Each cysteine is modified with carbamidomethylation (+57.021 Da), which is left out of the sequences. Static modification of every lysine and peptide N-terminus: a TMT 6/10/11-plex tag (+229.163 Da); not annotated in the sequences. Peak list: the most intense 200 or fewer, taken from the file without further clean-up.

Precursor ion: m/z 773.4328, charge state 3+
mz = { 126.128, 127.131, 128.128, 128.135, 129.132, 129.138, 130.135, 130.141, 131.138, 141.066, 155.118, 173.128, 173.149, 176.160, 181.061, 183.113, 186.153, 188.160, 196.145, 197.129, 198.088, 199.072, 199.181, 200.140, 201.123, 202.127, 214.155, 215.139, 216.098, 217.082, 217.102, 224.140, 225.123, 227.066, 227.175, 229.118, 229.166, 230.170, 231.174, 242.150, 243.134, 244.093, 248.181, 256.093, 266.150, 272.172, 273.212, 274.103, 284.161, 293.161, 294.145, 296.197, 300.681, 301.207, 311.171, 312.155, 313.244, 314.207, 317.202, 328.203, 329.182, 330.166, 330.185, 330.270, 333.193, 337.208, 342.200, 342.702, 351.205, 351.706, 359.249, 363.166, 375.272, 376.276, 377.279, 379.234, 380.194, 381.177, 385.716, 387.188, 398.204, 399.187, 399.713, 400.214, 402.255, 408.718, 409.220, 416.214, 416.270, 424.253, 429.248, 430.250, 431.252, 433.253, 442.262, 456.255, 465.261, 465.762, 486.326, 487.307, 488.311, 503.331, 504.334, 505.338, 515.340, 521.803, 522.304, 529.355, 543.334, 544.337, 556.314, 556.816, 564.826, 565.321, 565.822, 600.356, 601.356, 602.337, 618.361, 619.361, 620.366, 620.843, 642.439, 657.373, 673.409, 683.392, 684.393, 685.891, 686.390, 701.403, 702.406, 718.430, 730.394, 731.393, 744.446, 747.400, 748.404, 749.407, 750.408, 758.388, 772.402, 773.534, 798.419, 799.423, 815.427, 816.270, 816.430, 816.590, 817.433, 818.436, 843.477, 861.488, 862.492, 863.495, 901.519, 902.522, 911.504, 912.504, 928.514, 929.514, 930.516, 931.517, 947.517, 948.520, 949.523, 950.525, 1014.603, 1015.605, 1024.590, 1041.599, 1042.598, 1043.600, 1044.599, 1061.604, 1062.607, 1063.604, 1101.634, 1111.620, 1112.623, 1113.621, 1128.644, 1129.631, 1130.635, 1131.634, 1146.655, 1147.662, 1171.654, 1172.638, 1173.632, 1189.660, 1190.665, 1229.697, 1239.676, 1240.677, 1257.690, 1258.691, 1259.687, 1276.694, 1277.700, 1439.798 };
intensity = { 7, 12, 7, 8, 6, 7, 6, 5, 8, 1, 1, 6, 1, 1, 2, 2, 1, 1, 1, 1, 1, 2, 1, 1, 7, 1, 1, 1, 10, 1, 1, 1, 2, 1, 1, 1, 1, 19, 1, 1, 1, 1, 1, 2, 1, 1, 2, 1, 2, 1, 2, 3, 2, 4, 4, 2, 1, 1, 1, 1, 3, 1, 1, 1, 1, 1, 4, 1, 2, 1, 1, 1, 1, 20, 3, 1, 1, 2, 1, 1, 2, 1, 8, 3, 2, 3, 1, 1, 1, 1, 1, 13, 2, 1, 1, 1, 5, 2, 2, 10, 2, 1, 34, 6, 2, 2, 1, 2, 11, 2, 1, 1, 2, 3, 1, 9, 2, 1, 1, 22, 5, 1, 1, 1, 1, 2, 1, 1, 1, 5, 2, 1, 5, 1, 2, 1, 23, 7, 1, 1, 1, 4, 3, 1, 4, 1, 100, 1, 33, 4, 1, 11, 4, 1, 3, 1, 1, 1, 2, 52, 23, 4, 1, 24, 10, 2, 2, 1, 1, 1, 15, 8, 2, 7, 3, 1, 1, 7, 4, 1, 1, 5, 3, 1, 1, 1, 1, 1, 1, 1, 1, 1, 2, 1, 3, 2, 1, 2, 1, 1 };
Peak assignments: y1 +K at 376.28, y2 +Q at 504.33, y3 +D at 619.36, y4 +E at 748.40, y5 +L at 861.49, y6 +S at 948.52, y7 +L at 1061.60, y8 +Q at 1189.66, y9 +S at 1276.69, b1 +A at 301.21, b2 +E at 430.25, b3 +L at 543.33, b4 +G at 600.36, b5 +T at 701.40, b6 +D at 816.43, b7 +L at 929.51, b8 +L at 1042.60, b9 +S at 1129.63, b10 +Q at 1257.69, y1-17 at 359.25, y2-18 at 486.33, y2-17 at 487.31, y3-17 at 602.34, y4-18 at 730.39, y5-18 at 843.48, y8-18 at 1171.65, y8-17 at 1172.64, b5-18 at 683.39, b6-18 at 798.42, b7-18 at 911.50, b8-18 at 1024.59, b9-18 at 1111.62, b10-18 at 1239.68, b12-18 at 1439.80, a1 at 273.21, a2 at 402.26, a3 at 515.34, a5 at 673.41, a7 at 901.52, a8 at 1014.60, a9 at 1101.63, a10 at 1229.70, LS-28 internal at 173.13, LS-18 internal at 183.11, SQ-18 internal at 198.09, TD-18 internal at 199.07, LL-28 internal at 199.18, LS internal at 201.12, QL-28 internal at 214.16, EL-28 internal at 215.14, SQ internal at 216.10, TD internal at 217.08, EL-18 internal at 225.12, LL internal at 227.18, DL internal at 229.12, QL internal at 242.15, EL internal at 243.13, DQ internal at 244.09, GTD-18 internal at 256.09, GTD internal at 274.10, LLS-18 internal at 296.20, LSQ-18 internal at 311.17, TDL-18 internal at 312.16, LLS internal at 314.21, LSQ internal at 329.18, TDL internal at 330.17, DLL internal at 342.20, LGTD internal at 387.19, SQLS internal at 416.21, whole tag at 230.17, reporter ion at 126.13, reporter ion at 127.13, reporter ion at 128.13, reporter ion at 128.14, reporter ion at 129.13, reporter ion at 129.14, reporter ion at 130.14, reporter ion at 130.14, reporter ion at 131.14, LS internal isotope at 202.13, SQ internal isotope at 217.10, whole tag isotope at 231.17, LSQ internal isotope at 330.19, y1 isotope at 377.28, b2 isotope at 431.25, y2-17 isotope at 488.31, y2 isotope at 505.34, b3 isotope at 544.34, b4 isotope at 601.36, y3 isotope at 620.37, b5-18 isotope at 684.39, b5 isotope at 702.41, y4-18 isotope at 731.39, y4 isotope at 749.41, y4 2nd isotope at 750.41, b6-18 isotope at 799.42, b6 isotope at 817.43, b6 2nd isotope at 818.44, y5 isotope at 862.49, y5 2nd isotope at 863.50, a7 isotope at 902.52, b7-18 isotope at 912.50, b7 isotope at 930.52, b7 2nd isotope at 931.52, y6 isotope at 949.52, y6 2nd isotope at 950.53, a8 isotope at 1015.61, b8 isotope at 1043.60, b8 2nd isotope at 1044.60, y7 isotope at 1062.61, y7 2nd isotope at 1063.60, b9-18 isotope at 1112.62, b9-18 2nd isotope at 1113.62, b9 isotope at 1130.64, b9 2nd isotope at 1131.63, y8-17 isotope at 1173.63, y8 isotope at 1190.67, b10-18 isotope at 1240.68, b10 isotope at 1258.69, b10 2nd isotope at 1259.69, y9 isotope at 1277.70
Candidates:
1. AELGTDLLSQLSLEDQK (0.99)
Error: -0.7 ppm | Bond coverage: 16 of 16 | Source protein: Structural maintenance of chromosomes protein 3 (SMC3, Q9UQE7) | Protein positions: 779-795 | Order taken from the database: none

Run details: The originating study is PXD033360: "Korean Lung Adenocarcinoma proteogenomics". Source species: Homo sapiens. Recorded for this sample: material: lung tissue; clinical group: never-smoker lung adenocarcinoma without EGFR or ALK alteration; extract: tryptic peptides, high-pH reversed-phase fraction, global proteome; fraction: 17. For digestion, trypsin was used. Data were collected with HCD fragmentation on Q Exactive.